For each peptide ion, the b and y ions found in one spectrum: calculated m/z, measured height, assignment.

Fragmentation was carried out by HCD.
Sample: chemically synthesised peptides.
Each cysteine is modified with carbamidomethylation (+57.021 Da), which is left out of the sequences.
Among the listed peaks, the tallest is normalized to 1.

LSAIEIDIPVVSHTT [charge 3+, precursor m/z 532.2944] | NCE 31
peak 201.123 0.30 "b2"
peak 272.160 0.34 "b3"
peak 370.701 0.06 "y7++"
peak 385.245 0.31 "b4"
peak 445.204 0.04 "y4"
peak 514.287 0.62 "b5"
peak 544.273 0.05 "y5"
peak 627.371 0.22 "b6"
peak 643.341 0.07 "y6"
peak 740.394 0.39 "y7"
peak 741.396 0.17 "y14++"
peak 742.398 1.00 "b7"
peak 855.482 0.13 "b8"

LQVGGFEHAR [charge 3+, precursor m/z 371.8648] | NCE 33
peak 175.119 0.28 "y1"
peak 192.111 0.13 "y3++"
peak 242.150 0.24 "b2"
peak 246.156 0.34 "y2"
peak 256.632 0.06 "y4++"
peak 330.167 0.21 "y5++"
peak 341.218 0.01 "b3"
peak 358.677 0.26 "y6++"
peak 383.215 0.74 "y3"
peak 387.188 0.55 "y7++"
peak 436.722 0.04 "y8++"
peak 512.258 0.58 "y4"
peak 659.326 0.16 "y5"
peak 716.347 0.24 "y6"
peak 773.369 1.00 "y7"
peak 872.437 0.03 "y8"

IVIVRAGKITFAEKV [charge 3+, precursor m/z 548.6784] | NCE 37
peak 118.086 0.19 "y1"
peak 213.160 0.85 "b2"
peak 246.181 0.88 "y2"
peak 326.244 0.05 "b3"
peak 375.224 0.15 "y3"
peak 446.261 0.27 "y4"
peak 475.829 0.07 "b9++"
peak 526.353 0.05 "b10++"
peak 581.413 0.06 "b5"
peak 593.329 0.24 "y5"
peak 610.362 0.06 "y11++"
peak 659.896 0.18 "y12++"
peak 694.377 0.26 "y6"
peak 716.438 1.00 "y13++"
peak 765.972 0.41 "y14++"
peak 837.567 0.40 "b8"

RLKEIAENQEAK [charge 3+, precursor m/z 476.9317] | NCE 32
peak 147.113 0.55 "y1"
peak 218.150 0.46 "y2"
peak 264.169 0.31 "b4++"
peak 270.192 0.18 "b2"
peak 320.711 0.21 "b5++"
peak 347.193 0.13 "y3"
peak 398.287 0.44 "b3"
peak 475.251 0.16 "y4"
peak 477.772 0.10 "b8++"
peak 527.330 1.00 "b4"
peak 541.801 0.13 "b9++"
peak 589.294 0.57 "y5"
peak 606.323 0.07 "b10++"
peak 640.414 0.21 "b5"
peak 711.451 0.14 "b6"
peak 718.337 0.73 "y6"
peak 789.374 0.98 "y7"
peak 840.494 0.18 "b7"
peak 902.458 0.10 "y8"

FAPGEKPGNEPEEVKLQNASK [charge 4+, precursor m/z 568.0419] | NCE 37
peak 147.113 1.00 "y1"
peak 219.113 0.71 "b2"
peak 234.145 0.73 "y2"
peak 305.182 0.29 "y3"
peak 394.735 0.34 "y7++"
peak 414.894 0.16 "y11+++"
peak 419.225 0.40 "y4"
peak 444.269 0.26 "y8++"
peak 547.281 0.70 "y15+++"
peak 547.283 0.70 "y5"
peak 589.979 0.16 "y16+++"
peak 621.838 0.71 "y11++"
peak 652.001 0.18 "y18+++"
peak 660.367 0.74 "y6"
peak 684.352 0.44 "y19+++"
peak 771.892 0.18 "y14++"
peak 788.462 0.53 "y7"
peak 820.418 0.86 "y15++"
peak 887.531 0.22 "y8"
peak 977.497 0.21 "y18++"
peak 1016.573 0.16 "y9"
peak 1242.669 0.25 "y11"

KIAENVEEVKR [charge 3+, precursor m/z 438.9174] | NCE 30
peak 152.111 0.01 "y2++"
peak 175.119 0.15 "y1"
peak 201.645 0.09 "y3++"
peak 242.186 0.04 "b2"
peak 266.166 0.05 "y4++"
peak 278.658 0.02 "b5++"
peak 303.214 0.12 "y2"
peak 313.223 0.02 "b3"
peak 328.192 0.01 "b6++"
peak 330.687 0.08 "y5++"
peak 380.222 0.08 "y6++"
peak 392.714 0.01 "b7++"
peak 402.282 0.23 "y3"
peak 437.243 0.18 "y7++"
peak 442.266 0.06 "b4"
peak 457.235 0.01 "b8++"
peak 501.764 0.16 "y8++"
peak 531.325 0.58 "y4"
peak 537.283 1.00 "y9++"
peak 556.309 0.26 "b5"
peak 593.825 0.48 "y10++"
peak 655.377 0.16 "b6"
peak 660.367 0.59 "y5"
peak 759.436 0.08 "y6"
peak 784.420 0.04 "b7"
peak 873.479 0.09 "y7"
peak 913.463 0.02 "b8"
peak 1002.521 0.04 "y8"
peak 1012.531 0.01 "b9"
peak 1073.559 0.02 "y9"

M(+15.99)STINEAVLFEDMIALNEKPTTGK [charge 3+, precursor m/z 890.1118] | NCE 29
peak 147.113 0.14 "y1"
peak 204.134 0.15 "y2"
peak 235.075 0.85 "b2"
peak 305.182 0.19 "y3"
peak 336.122 0.30 "b3"
peak 503.282 1.00 "y5"
peak 563.249 0.13 "b5"
peak 631.377 0.44 "y6"
peak 763.329 0.12 "b7"
peak 847.427 0.29 "y15++"
peak 874.463 0.63 "y8"
peak 903.969 0.34 "y16++"
peak 953.503 0.25 "y17++"
peak 975.482 0.14 "b9"
peak 987.547 0.60 "y9"
peak 989.022 0.17 "y18++"
peak 1058.584 0.89 "y10"
peak 1083.526 0.11 "b19++"
peak 1110.564 0.29 "y20++"
peak 1132.053 0.17 "b20++"
peak 1171.668 0.27 "y11"
peak 1217.630 0.12 "y22++"
peak 1417.736 0.15 "y13"
peak 1546.778 0.13 "y14"
peak 1693.847 0.17 "y15"

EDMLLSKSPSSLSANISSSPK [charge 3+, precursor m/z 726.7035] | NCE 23
peak 147.113 0.21 "y1"
peak 244.166 0.11 "y2"
peak 331.198 0.09 "y3"
peak 376.117 0.37 "b3"
peak 489.201 0.15 "b4"
peak 505.262 0.39 "y5"
peak 602.285 0.17 "b5"
peak 618.346 0.12 "y6"
peak 637.833 0.15 "y13++"
peak 681.349 0.11 "y14++"
peak 688.342 0.13 "b13++"
peak 732.389 0.53 "y7"
peak 745.396 0.15 "y15++"
peak 780.882 0.12 "b15++"
peak 788.912 0.86 "y16++"
peak 803.426 0.57 "y8"
peak 837.424 0.20 "b16++"
peak 845.455 0.62 "y17++"
peak 890.458 1.00 "y9"
peak 901.997 0.30 "y18++"
peak 904.444 0.12 "b8"
peak 967.517 0.26 "y19++"

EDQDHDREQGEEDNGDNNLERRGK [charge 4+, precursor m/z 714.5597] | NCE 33
peak 258.672 0.29 "y4++"
peak 493.778 1.00 "y8++"
peak 579.802 0.35 "y10++"
peak 636.824 0.38 "y11++"
peak 670.261 0.12 "b11++"
peak 694.337 0.23 "y12++"
peak 744.339 0.41 "y19+++"
peak 758.859 0.17 "y13++"
peak 790.026 0.42 "y20+++"
peak 828.368 0.26 "y21+++"
peak 851.891 0.32 "y15++"
peak 871.054 0.20 "y22+++"

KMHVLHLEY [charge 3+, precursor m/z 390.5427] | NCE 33
peak 182.081 1.00 "y1"
peak 199.104 0.01 "b3++"
peak 260.143 0.05 "b2"
peak 373.710 0.62 "b6++"
peak 397.202 0.11 "b3"
peak 430.252 0.07 "b7++"
peak 496.270 0.07 "b4"
peak 521.263 0.03 "y8++"
peak 561.267 0.03 "y4"
peak 609.354 0.17 "b5"
peak 674.351 0.02 "y5"
peak 746.413 0.23 "b6"

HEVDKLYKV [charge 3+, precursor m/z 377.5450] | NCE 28
peak 118.086 0.29 "y1"
peak 246.181 0.50 "y2"
peak 261.668 0.07 "y4++"
peak 267.109 1.00 "b2"
peak 305.153 0.02 "b5++"
peak 325.715 0.10 "y5++"
peak 361.695 0.23 "b6++"
peak 366.177 0.41 "b3"
peak 383.229 0.02 "y6++"
peak 409.245 0.51 "y3"
peak 432.763 0.03 "y7++"
peak 443.227 0.15 "b7++"
peak 481.204 0.85 "b4"
peak 497.284 0.03 "y8++"
peak 507.274 0.27 "b8++"
peak 522.329 0.29 "y4"
peak 609.299 0.32 "b5"
peak 650.424 0.03 "y5"
peak 722.383 0.13 "b6"
peak 765.451 0.13 "y6"
peak 885.446 0.11 "b7"

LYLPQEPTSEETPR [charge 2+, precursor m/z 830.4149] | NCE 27
peak 175.119 0.01 "y1"
peak 272.172 0.02 "y2"
peak 277.155 0.31 "b2"
peak 373.219 0.02 "y3"
peak 390.239 0.05 "b3"
peak 410.196 0.01 "y7++"
peak 458.722 0.01 "y8++"
peak 487.292 0.01 "b4"
peak 502.262 0.02 "y4"
peak 523.243 0.01 "y9++"
peak 587.273 0.01 "y10++"
peak 615.350 0.01 "b5"
peak 631.305 0.02 "y5"
peak 635.799 1.00 "y11++"
peak 692.341 0.24 "y12++"
peak 718.337 0.01 "y6"
peak 744.393 0.02 "b6"
peak 773.873 0.01 "y13++"
peak 819.384 0.01 "y7"
peak 841.445 0.01 "b7"
peak 916.437 0.20 "y8"
peak 942.493 0.01 "b8"
peak 1045.480 0.07 "y9"
peak 1158.568 0.01 "b10"
peak 1173.538 0.02 "y10"
peak 1270.591 0.23 "y11"
peak 1287.610 0.01 "b11"
peak 1383.675 0.01 "y12"
peak 1388.658 0.01 "b12"
peak 1546.738 0.01 "y13"

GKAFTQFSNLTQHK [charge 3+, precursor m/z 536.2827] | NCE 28
peak 147.113 0.14 "y1"
peak 186.124 0.57 "b2"
peak 257.161 0.10 "b3"
peak 284.172 0.20 "y2"
peak 313.685 0.07 "y5++"
peak 317.171 0.08 "b6++"
peak 370.706 0.07 "y6++"
peak 390.706 0.05 "b7++"
peak 404.229 0.09 "b4"
peak 412.230 0.09 "y3"
peak 414.222 0.13 "y7++"
peak 434.222 0.06 "b8++"
peak 487.756 0.11 "y8++"
peak 491.243 0.05 "b9++"
peak 505.277 0.08 "b5"
peak 513.278 0.61 "y4"
peak 547.785 0.04 "b10++"
peak 551.786 0.09 "y9++"
peak 598.309 0.07 "b11++"
peak 602.309 0.28 "y10++"
peak 626.362 0.24 "y5"
peak 633.336 0.34 "b6"
peak 662.338 0.05 "b12++"
peak 675.844 0.35 "y11++"
peak 711.362 1.00 "y12++"
peak 730.868 0.03 "b13++"
peak 740.405 0.38 "y6"
peak 780.404 0.13 "b7"
peak 827.437 0.43 "y7"
peak 867.436 0.05 "b8"
peak 974.505 0.21 "y8"
peak 981.479 0.09 "b9"
peak 1203.612 0.03 "y10"